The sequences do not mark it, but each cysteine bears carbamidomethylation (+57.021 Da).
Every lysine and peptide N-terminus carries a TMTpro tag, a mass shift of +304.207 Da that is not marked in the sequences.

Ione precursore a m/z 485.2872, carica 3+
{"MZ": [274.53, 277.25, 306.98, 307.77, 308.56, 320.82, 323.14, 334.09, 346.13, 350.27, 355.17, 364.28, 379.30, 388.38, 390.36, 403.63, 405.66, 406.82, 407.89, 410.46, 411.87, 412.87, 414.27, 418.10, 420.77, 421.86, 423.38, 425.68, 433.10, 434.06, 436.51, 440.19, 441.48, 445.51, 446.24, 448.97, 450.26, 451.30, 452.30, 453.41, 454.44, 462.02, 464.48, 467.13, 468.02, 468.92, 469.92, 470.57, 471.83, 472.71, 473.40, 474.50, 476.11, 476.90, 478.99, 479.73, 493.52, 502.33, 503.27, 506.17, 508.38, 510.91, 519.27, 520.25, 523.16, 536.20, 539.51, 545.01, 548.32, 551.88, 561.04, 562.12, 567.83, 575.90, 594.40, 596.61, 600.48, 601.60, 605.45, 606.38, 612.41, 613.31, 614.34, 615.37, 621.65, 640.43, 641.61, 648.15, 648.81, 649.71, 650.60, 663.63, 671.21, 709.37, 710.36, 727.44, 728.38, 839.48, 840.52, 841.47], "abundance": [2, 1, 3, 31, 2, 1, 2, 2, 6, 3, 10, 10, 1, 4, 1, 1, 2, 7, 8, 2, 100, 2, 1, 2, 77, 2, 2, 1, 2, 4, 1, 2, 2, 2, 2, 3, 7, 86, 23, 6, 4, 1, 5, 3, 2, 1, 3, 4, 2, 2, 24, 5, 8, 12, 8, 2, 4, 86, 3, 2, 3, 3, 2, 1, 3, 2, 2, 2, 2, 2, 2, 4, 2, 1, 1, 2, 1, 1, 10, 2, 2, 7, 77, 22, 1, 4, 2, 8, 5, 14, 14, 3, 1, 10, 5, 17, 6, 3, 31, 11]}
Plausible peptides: {"SFTSLYK": 0.95}
Molecular formula: C56[13C]14H110N10[15N]4O18 | Theoretical neutral mass: 1452.8474 Da | Intensity explained: 65% | Bonds covered: 4 of 6 | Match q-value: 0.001 | Taxon: Homo sapiens | Residues the ladder does not order: S1-T3
Ions assigned: {"307.77": "y2++", "411.87": "b5-H2O++", "420.77": "b5++", "451.30": "y1", "452.30": "y1 M+1", "502.33": "b6++", "614.34": "y2", "615.37": "y2 M+1", "640.43": "b3", "641.61": "b3 M+1", "709.37": "b4-H2O or y3-H2O", "727.44": "y3", "728.38": "y3 M+1", "840.52": "b5", "841.47": "b5 M+1"}

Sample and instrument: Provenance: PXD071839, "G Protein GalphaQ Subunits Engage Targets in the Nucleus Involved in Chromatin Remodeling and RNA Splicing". The sample comes from Homo sapiens. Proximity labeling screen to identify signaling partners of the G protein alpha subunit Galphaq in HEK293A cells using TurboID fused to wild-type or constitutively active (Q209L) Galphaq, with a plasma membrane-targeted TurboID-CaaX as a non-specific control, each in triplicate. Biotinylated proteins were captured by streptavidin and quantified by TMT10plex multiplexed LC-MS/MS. The sample: strain: HEK293A; material: cells; extract: streptavidin pulldown of biotinylated proteins; multiplexed conditions: Galphaq(Q209L)-TurboID, Galphaq(wild type)-TurboID, TurboID-CaaX control. The protease here was trypsin. Acquired on Orbitrap Fusion with CID. Fragment masses are of low resolution, good to about 0.5 m/z.